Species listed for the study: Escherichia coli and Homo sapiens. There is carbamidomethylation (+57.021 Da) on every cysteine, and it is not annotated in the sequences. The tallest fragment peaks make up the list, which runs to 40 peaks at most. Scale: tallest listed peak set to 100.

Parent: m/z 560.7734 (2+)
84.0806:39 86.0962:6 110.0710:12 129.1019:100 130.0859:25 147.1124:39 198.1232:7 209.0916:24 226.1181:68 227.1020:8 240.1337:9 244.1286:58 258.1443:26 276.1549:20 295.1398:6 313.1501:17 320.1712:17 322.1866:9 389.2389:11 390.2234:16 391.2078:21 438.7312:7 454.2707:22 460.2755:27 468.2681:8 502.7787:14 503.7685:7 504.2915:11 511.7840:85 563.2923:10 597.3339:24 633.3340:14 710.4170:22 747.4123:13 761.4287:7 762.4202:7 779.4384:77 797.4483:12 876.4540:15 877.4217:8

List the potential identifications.
DKS[Phospho]LHALEK
Conf.: 99%

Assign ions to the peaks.
129.1019,y_1-H2O+
511.7840,prec-H3PO4++
779.4384,y_7-H3PO4+
226.1181,b_2-H2O+
244.1286,b_2+
84.0806,imm. K-NH3
147.1124,y_1+
460.2755,y_4+
258.1443,y_2-H2O+
130.0859,y_1-NH3+
597.3339,y_5+
454.2707,y_8-H3PO4++
710.4170,y_6+
276.1549,y_2+
313.1501,b_3-H3PO4+
390.2234,y_7-H3PO4++
876.4540,b_8-H3PO4+
747.4123,b_7-H3PO4+
110.0710,imm. H
389.2389,y_3+
563.2923,b_5-H3PO4+
322.1866,int. LHA
877.4217,y_7+
227.1020,b_2-NH3+
438.7312,b_8-H3PO4++
86.0962,imm. L/I

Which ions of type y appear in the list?
y1, y2, y3, y4, y5, y6 and y7.

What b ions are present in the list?
b2.

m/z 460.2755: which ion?
That's y_4+ at m/z 460.2755, in other words the last 4 residues (ALEK), charge 1+.